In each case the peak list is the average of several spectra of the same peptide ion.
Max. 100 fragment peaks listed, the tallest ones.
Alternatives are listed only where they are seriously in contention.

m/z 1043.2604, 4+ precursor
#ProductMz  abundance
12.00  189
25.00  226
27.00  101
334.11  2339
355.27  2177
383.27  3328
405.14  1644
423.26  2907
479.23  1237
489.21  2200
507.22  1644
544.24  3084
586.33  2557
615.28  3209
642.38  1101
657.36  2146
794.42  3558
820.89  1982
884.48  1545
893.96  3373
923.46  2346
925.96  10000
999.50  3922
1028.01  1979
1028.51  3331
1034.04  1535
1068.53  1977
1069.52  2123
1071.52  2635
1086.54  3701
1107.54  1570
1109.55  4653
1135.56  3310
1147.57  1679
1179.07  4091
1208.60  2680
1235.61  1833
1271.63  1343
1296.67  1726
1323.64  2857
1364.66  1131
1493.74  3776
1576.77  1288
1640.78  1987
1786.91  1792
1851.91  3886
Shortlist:
- LAVVSTANQDSPLM[Oxidation]GEAISGASGFPIM[Oxidation]GLDVWEHAYYLK [very strong]
Modifications: oxidation on M14 and oxidation on M27; Calculated mass: 4169.0126 Da; Backbone bonds with an ion: 22 of 38; Organism: Escherichia coli; Stretches of unproven order: L1-V4, S5-A7, N8-Q9, P12-L13, M14-A17, G20-A21, G23-F24, P25-I26, G28-L29, Y37-K39
Ion assignments: 423.26 y(3); 586.33 y(4); 657.36 y(5); 794.42 y(6); 923.46 y(7); 1109.55 y(8); 1208.60 y(9); 1323.64 y(10); 1493.74 y(12); 1640.78 y(13); 820.89 y(13)^2; 925.96 y(15)^2; 1028.01 y(17)^2; 1071.52 y(18)^2; 1135.56 y(20)^2; 1179.07 y(21)^2; 1235.61 y(22)^2; 383.27 b(4); 642.38 b(7); 884.48 b(9); 999.50 b(10); 1086.54 b(11); 1296.67 b(13); 1576.77 y(13)-64; 1786.91 y(15)-64; 893.96 y(15)-64^2; 1068.53 b(11)-18; 1069.52 b(11)-17; 355.27 a(4); 334.11 M[Oxidation]GE internal; 405.14 M[Oxidation]GEA internal; 544.24 PLM[Oxidation]GE internal; 615.28 PLM[Oxidation]GEA internal; 1028.51 y(17)^2 iso1

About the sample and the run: The sample under study is from Escherichia coli. Frag. method: HCD.